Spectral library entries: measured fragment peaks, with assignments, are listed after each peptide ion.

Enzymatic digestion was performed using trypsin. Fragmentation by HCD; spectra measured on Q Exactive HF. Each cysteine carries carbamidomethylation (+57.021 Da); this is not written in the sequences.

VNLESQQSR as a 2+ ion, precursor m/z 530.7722
mz[110.072]=2269
mz[127.087]=566
mz[129.102]=2412
mz[130.085]=813
mz[136.076]=719
mz[147.112]=595
mz[148.302]=501
mz[151.220]=516
mz[169.097]=1273
mz[173.129]=1295
mz[186.123]=665 (a2)
mz[197.093]=939 (b2-NH3)
mz[200.103]=1279
mz[200.139]=932 (internal NL-CO)
mz[209.311]=4719
mz[214.119]=10000 (b2)
mz[228.135]=682 (internal NL)
mz[230.747]=542
mz[282.179]=1131
mz[302.104]=1461
mz[327.200]=636 (b3)
mz[361.699]=754
mz[411.220]=1074
mz[497.285]=787
mz[518.263]=820 (y4)
mz[554.303]=2605
mz[588.275]=662 (y5-NH3)
mz[605.299]=8560 (y5)
mz[625.349]=688
mz[643.274]=1050
mz[722.389]=1251
mz[734.347]=6597 (y6)
mz[779.417]=806
mz[794.370]=717
mz[847.421]=6143 (y7)
mz[862.417]=1097
mz[868.385]=895
mz[961.469]=775 (y8)
Confidence in the match: high, 99%

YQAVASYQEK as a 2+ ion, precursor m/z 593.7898
mz[120.002]=305
mz[120.081]=382
mz[129.102]=750 (y1-H2O)
mz[136.076]=10000 (immonium Y)
mz[145.863]=285
mz[147.113]=522 (y1)
mz[171.076]=329
mz[181.097]=5093
mz[186.123]=442
mz[202.086]=451
mz[251.746]=323
mz[275.104]=1572 (b2-NH3)
mz[292.129]=5840 (b2)
mz[302.067]=884
mz[302.109]=1359
mz[363.165]=2422 (b3)
mz[364.163]=416
mz[396.287]=375
mz[446.214]=328
mz[503.259]=378 (y9-H2O++)
mz[503.759]=447 (y9-H2O++ 13C)
mz[567.273]=490 (y4)
mz[607.324]=1388
mz[654.303]=1143 (y5)
mz[725.348]=3142 (y6)
mz[824.243]=430
mz[824.419]=1760 (y7)
mz[895.457]=6382 (y8)
mz[971.439]=480
mz[1006.477]=408 (y9-NH3)
mz[1064.642]=418
mz[1218.335]=398
Confidence in the match: high, 99%

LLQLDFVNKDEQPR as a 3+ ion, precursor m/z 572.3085
mz[101.071]=1113 (immonium Q)
mz[120.081]=2289 (immonium F)
mz[136.075]=251
mz[197.129]=506
mz[199.180]=10000 (a2)
mz[208.976]=2524
mz[214.155]=1128 (internal LQ-CO)
mz[219.113]=967
mz[221.079]=306
mz[222.079]=354
mz[226.122]=272
mz[227.175]=2561 (b2)
mz[235.075]=235
mz[235.106]=269
mz[242.150]=1309 (internal LQ)
mz[252.101]=506
mz[259.179]=264
mz[272.171]=1571 (y2)
mz[287.175]=856
mz[301.187]=300
mz[302.085]=1155
mz[306.144]=380
mz[307.148]=502
mz[340.149]=406
mz[355.234]=1010 (b3)
mz[357.177]=440 (internal QLD)
mz[363.191]=254
mz[374.209]=492
mz[376.186]=385 (internal LDF)
mz[400.230]=998 (y3)
mz[435.168]=1030
mz[441.186]=255
mz[443.718]=735 (y7++)
mz[453.179]=813
mz[472.254]=408
mz[474.272]=287
mz[487.225]=306
mz[493.253]=265 (y8++)
mz[503.230]=384
mz[520.246]=248
mz[521.245]=380
mz[529.275]=1757 (y4)
mz[538.270]=3145
mz[566.790]=971 (y9++)
mz[584.339]=494
mz[624.303]=1433 (y10++)
mz[644.297]=2018 (y5)
mz[647.222]=236
mz[680.838]=2010 (y11++)
mz[697.424]=981
mz[735.870]=1201 (y12-H2O++)
mz[736.368]=2705 (y12-NH3++)
mz[744.878]=2791 (y12++)
mz[747.388]=514
mz[772.396]=941 (y6)
mz[801.417]=1252 (y13++)
mz[886.442]=2544 (y7)
mz[916.507]=850
mz[917.489]=244
mz[943.489]=365
mz[985.498]=1132 (y8)
mz[1247.600]=385 (y10)
mz[1248.585]=269
mz[1249.611]=305
Confidence in the match: high, 99%

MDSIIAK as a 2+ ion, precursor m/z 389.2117
mz[104.045]=217
mz[104.053]=9336 (immonium M)
mz[104.060]=226
mz[120.081]=1235
mz[126.055]=219
mz[127.087]=158
mz[129.102]=2072 (y1-H2O)
mz[130.086]=1174 (y1-NH3)
mz[134.433]=159
mz[136.076]=232
mz[146.013]=154
mz[147.113]=2800 (y1)
mz[155.118]=152
mz[156.048]=194
mz[157.134]=260
mz[171.149]=781
mz[173.128]=742
mz[174.059]=1606
mz[175.119]=373
mz[199.143]=189
mz[200.140]=336 (y2-H2O)
mz[201.069]=2280
mz[201.122]=1189 (y2-NH3)
mz[202.054]=254
mz[208.835]=991
mz[208.860]=1018
mz[218.150]=4749 (y2)
mz[219.080]=1990 (a2)
mz[219.150]=681
mz[227.174]=292 (internal II)
mz[246.126]=266
mz[247.075]=2369 (b2)
mz[270.142]=215
mz[288.154]=265
mz[298.139]=2725 (internal DSI-H2O)
mz[302.089]=1077
mz[314.208]=1240 (y3-NH3)
mz[316.095]=339 (b3-H2O)
mz[316.150]=2913 (internal DSI)
mz[331.234]=4246 (y3)
mz[334.106]=386 (b3)
mz[365.213]=608
mz[369.177]=363
mz[401.186]=212
mz[401.240]=227
mz[419.195]=179
mz[429.233]=1663 (internal DSII)
mz[435.762]=367
mz[444.317]=730 (y4)
mz[482.263]=316
mz[484.282]=231
mz[500.270]=306
mz[531.353]=4778 (y5)
mz[579.270]=1697
mz[628.364]=1149 (y6-H2O)
mz[629.357]=245 (y6-NH3)
mz[642.457]=167
mz[646.377]=10000 (y6)
mz[656.356]=184
Confidence in the match: high, 99%

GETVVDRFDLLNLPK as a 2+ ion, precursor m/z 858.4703
mz[102.445]=256
mz[129.102]=574 (y1-H2O)
mz[133.508]=236
mz[147.113]=1321 (y1)
mz[156.527]=292
mz[183.150]=292
mz[199.180]=336 (internal LL-CO)
mz[199.618]=275
mz[200.139]=1466 (internal LN-CO)
mz[201.124]=268 (internal TV)
mz[226.155]=1452 (y2-H2O)
mz[226.973]=279
mz[227.175]=414 (internal LL)
mz[228.134]=986 (internal LN)
mz[244.165]=10000 (y2)
mz[256.765]=250
mz[288.120]=350 (b3)
mz[302.066]=973
mz[302.108]=1867
mz[357.253]=356 (y3)
mz[436.254]=323
mz[471.291]=585 (y4)
mz[529.296]=1184
mz[530.300]=1707
mz[558.331]=435 (y9++)
mz[697.464]=488 (y6)
mz[777.447]=271
mz[1014.492]=289
mz[1019.487]=476 (b9)
mz[1132.564]=522 (b10)
mz[1245.651]=1434 (b11)
mz[1246.632]=1002
mz[1359.697]=2425 (b12)
mz[1444.793]=1651
mz[1472.778]=3157 (b13)
Confidence in the match: high, 99%

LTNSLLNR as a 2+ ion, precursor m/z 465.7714
mz[110.072]=352
mz[116.071]=373
mz[120.081]=520
mz[125.107]=356
mz[127.087]=550
mz[129.102]=1959
mz[135.410]=348
mz[136.076]=1410
mz[142.122]=2324
mz[147.113]=1130
mz[152.107]=1118
mz[169.134]=458
mz[175.090]=389
mz[175.119]=1682 (y1)
mz[185.127]=349
mz[187.144]=4158 (a2)
mz[197.128]=554 (b2-H2O)
mz[199.181]=1650 (internal LL-CO)
mz[200.141]=383
mz[201.124]=445 (internal SL)
mz[215.139]=2764 (b2)
mz[216.098]=383 (internal TN)
mz[227.175]=564 (internal LL)
mz[246.156]=416
mz[272.135]=388 (y2-NH3)
mz[289.162]=677 (y2)
mz[302.068]=1730
mz[302.111]=1613
mz[303.133]=352 (internal TNS)
mz[311.058]=308
mz[314.312]=327
mz[330.511]=299
mz[398.201]=392 (b4-H2O)
mz[402.245]=3455 (y3)
mz[476.261]=599
mz[515.333]=1974 (y4)
mz[600.313]=2363
mz[602.362]=3347 (y5)
mz[699.384]=1832 (y6-NH3)
mz[701.375]=553
mz[716.405]=10000 (y6)
mz[800.420]=637 (y7-NH3)
mz[817.454]=5645 (y7)
mz[827.436]=1251
mz[830.425]=3003
Confidence in the match: high, 99%